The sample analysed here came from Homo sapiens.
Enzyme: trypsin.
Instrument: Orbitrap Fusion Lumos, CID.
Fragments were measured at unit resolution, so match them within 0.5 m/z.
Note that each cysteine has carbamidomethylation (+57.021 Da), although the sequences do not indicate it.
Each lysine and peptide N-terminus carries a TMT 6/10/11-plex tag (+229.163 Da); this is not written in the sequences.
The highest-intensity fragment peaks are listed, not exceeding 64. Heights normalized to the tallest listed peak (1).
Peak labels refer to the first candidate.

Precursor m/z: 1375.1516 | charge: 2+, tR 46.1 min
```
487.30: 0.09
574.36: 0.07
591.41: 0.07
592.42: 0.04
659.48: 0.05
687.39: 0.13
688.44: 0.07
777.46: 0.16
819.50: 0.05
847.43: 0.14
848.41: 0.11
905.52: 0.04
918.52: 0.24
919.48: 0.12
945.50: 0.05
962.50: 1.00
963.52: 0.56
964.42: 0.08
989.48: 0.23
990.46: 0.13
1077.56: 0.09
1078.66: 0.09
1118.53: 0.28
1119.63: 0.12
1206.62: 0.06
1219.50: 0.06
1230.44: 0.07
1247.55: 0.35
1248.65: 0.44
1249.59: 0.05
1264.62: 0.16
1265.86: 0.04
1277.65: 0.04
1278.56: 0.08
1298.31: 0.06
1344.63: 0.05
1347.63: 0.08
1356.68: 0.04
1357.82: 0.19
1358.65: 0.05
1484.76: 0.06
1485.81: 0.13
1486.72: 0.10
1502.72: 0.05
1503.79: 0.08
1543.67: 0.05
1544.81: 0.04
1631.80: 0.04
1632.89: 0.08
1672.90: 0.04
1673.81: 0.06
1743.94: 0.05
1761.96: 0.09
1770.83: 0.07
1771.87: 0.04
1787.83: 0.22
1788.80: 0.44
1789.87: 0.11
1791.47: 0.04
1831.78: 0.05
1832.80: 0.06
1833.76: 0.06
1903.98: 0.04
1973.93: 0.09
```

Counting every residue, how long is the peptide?
Its length is 21 residues.

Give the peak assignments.
y3 +TNK 591.41, y5 +GE 777.46, y6 +Q 905.52, y7 +G 962.50, y8 +D 1077.56, y9 +E 1206.62, y10 +A 1277.65, y12 +QP 1502.72, y13 +E 1631.80, y15 +AE 1831.78, b2 +EQ 487.30, b4 +SI 687.39, b5 +C 847.43, b6 +A 918.52, b7 +A 989.48, b8 +E 1118.53, b9 +E 1247.55, b12 +QPA 1543.67, b13 +E 1672.90, b14 +D 1787.83, y7-NH3 945.50, y11-H2O 1356.68, y12-H2O 1484.76, y12-NH3 1485.81, y14-NH3 1743.94, b9-NH3 1230.44, b14-NH3 1770.83, a4 659.48, a5 819.50, a9 1219.50, a10 1347.63, b4+i 688.44, b6+i 919.48, y7+i 963.52, b7+i 990.46, b8+i 1119.63, y12-NH3+i 1486.72, b12+i 1544.81, b14-NH3+i 1771.87, y15+i 1832.80

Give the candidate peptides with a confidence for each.
EQSICAAEEQPAEDGQGETNK
Estimated probability: 99%